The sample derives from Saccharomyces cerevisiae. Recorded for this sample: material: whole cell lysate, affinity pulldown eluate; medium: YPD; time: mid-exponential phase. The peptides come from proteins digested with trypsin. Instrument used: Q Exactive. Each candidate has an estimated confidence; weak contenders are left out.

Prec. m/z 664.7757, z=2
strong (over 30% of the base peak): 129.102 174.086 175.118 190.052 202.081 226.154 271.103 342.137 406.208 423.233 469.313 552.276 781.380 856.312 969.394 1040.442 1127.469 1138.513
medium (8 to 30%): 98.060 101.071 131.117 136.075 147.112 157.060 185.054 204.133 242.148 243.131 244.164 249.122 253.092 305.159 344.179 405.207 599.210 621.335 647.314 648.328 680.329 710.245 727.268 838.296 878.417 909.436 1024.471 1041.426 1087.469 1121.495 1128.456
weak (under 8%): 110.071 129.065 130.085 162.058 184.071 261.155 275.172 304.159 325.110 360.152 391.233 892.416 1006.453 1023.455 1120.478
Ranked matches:
- NSSAIEQSC[Methylthio]SEK - secure, 99%
Formula: C50H85N15O23S2
Monoisotopic mass: 1327.5384 Da
Intensity explained: 35%
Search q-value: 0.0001
Source protein: SWI5-dependent HO expression protein 3 (SHE3, P38272)
Residues: 139-150
Protein's organism: Saccharomyces cerevisiae
Measured neutral mass: 1327.537 Da
Residues whose order the peaks leave open: N1-S2, S8-E11
Fragment annotation: 202.08 [b2]; 856.31 [y7]; 129.10 [y1-H2O]; 969.39 [y8]; 1040.44 [y9]; 1127.47 [y10]; 174.09 [a2]; 271.10 [b3-H2O]; 342.14 [b4-H2O]; 599.21 [y5]; 727.27 [y6]; 838.30 [y7-H2O]; 101.07 [immonium Q]; 710.25 [y6-NH3]; 147.11 [y1]; 185.05 [b2-NH3]; 360.15 [b4]; 130.09 [y1-NH3]; 184.07 [b2-H2O]